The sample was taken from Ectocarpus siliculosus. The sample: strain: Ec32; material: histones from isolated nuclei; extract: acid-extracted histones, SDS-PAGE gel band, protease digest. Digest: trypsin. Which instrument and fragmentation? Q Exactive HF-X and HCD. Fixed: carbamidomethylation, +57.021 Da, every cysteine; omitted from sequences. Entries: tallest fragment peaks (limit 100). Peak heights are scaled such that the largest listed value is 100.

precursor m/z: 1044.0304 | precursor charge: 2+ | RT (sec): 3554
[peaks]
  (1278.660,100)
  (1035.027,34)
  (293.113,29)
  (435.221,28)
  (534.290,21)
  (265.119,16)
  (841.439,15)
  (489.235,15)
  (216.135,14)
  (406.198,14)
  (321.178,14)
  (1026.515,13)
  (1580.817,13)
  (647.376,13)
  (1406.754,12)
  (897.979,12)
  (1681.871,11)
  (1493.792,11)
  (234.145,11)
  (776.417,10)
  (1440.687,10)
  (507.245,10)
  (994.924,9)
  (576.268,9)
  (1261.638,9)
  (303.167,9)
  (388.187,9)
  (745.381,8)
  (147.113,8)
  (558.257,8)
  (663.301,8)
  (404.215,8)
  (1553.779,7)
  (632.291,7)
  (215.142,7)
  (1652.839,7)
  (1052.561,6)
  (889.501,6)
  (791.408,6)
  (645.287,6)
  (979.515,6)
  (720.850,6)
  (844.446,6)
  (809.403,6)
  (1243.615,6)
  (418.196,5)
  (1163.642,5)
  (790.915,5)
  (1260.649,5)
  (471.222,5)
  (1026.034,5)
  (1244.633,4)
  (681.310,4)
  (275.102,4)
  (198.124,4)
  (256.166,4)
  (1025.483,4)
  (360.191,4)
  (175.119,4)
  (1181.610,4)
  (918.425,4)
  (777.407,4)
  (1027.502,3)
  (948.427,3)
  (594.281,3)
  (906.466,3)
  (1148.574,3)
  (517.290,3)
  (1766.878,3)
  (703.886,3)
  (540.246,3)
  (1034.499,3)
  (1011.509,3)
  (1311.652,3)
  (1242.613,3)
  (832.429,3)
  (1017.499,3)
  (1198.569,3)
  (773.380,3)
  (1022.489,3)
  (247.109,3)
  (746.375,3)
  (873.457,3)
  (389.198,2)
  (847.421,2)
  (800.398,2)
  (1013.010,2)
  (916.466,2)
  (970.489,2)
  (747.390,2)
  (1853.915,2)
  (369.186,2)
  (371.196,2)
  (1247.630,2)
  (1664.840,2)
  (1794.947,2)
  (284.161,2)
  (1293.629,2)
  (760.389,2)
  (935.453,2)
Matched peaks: {"y1": 147.113, "y2-H2O": 216.135, "y2": 234.145, "a2": 265.119, "b2-H2O": 275.102, "b2": 293.113, "y3-H2O": 303.167, "y3": 321.178, "b3-H2O": 388.187, "int(TSSK)": 404.215, "b3": 406.198, "y4-NH3": 418.196, "y4": 435.221, "b4-H2O": 489.235, "b4": 507.245, "y5": 534.290, "b5-H2O": 576.268, "b5": 594.281, "int(PEYLE)": 632.291, "y6": 647.376, "b6-H2O": 663.301, "b6": 681.310, "y12^2": 703.886, "b12^2": 720.850, "int(PEYLEI)": 745.381, "y13^2": 747.390, "y7": 776.417, "y14^2": 790.915, "b7": 809.403, "y15-H2O^2": 832.429, "y15^2": 841.439, "y8": 889.501, "y16^2": 897.979, "b8": 906.466, "y17^2": 979.515, "b9-H2O": 1017.499, "p-H2O^2": 1035.027, "y9": 1052.561, "y10": 1181.610, "b10": 1198.569, "y11-H2O": 1260.649, "y11-NH3": 1261.638, "y11": 1278.660, "b11-H2O": 1293.629, "b11": 1311.652, "y12": 1406.754, "b12": 1440.687, "y13": 1493.792, "b13": 1553.779, "y14": 1580.817, "b14": 1652.839, "y15-NH3": 1664.840, "y15": 1681.871, "b15": 1766.878, "y16": 1794.947, "b16": 1853.915}
Proposed peptide: EYLTSSKPEYLEIVNSSK
How sure: almost certain
PTMs: none
Elemental formula: C93H147N21O33
Monoisotopic mass: 2086.0470 Da
Precursor mass error: -0.4 ppm
Explained intensity: 77%
Bond coverage: 17 of 17
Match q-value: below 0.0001
Protein: ATP synthase subunit alpha, chloroplastic (atpA, D1J797)
Residues: 461-478
Measured neutral mass: 2086.046 Da